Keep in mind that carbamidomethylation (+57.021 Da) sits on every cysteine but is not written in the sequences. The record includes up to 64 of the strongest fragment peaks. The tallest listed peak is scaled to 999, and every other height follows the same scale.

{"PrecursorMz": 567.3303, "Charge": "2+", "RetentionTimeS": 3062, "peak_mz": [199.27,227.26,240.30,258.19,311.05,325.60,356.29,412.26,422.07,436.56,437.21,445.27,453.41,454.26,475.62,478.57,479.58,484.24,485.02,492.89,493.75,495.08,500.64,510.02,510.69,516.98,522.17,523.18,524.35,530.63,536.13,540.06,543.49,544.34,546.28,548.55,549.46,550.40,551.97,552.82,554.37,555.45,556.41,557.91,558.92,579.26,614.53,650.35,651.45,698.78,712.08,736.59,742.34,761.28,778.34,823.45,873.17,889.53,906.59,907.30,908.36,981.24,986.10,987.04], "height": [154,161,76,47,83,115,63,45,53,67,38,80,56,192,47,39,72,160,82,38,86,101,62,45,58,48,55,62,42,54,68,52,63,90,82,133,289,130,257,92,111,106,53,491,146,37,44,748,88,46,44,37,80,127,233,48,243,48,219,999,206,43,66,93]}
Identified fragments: 240.30: y2; 311.05: y3; 650.35: y6; 325.60: y6++; 778.34: y7; 907.30: y8; 454.26: y8++; 227.26: b2; 356.29: b3; 484.24: b4; 823.45: b7; 889.53: y8-H2O; 199.27: a2; 557.91: prec-H2O++; 651.45: y6 M+1; 908.36: y8 M+1
Ranking: {"LIEQPELASK[Label:13C(6)]": 0.99}
Monoisotopic mass: 1132.6435 Da; Explained intensity: 49%; From protein: Dihydrofolate reductase (Dhfr, P00375); Residues: 100-109; Taxon: Mus musculus; Precursor neutral mass: 1132.646 Da; Residues the ladder does not order: P5-L7, S9-K10

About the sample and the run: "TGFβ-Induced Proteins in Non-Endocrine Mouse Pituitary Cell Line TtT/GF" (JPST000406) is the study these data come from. Sample source (organism): Mus musculus. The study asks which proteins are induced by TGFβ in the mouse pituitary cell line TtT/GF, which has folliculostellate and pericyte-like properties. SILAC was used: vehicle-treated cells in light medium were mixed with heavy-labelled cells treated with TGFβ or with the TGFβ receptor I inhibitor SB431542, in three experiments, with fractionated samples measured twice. Sample details: strain: TtT/GF; material: cultured cells; silac mix: vehicle (light) and TGFβ (heavy); fraction: fraction 4. The protease here was trypsin. Instrument | LTQ Orbitrap. Low-resolution MS/MS; allow 0.5 m/z on fragment masses.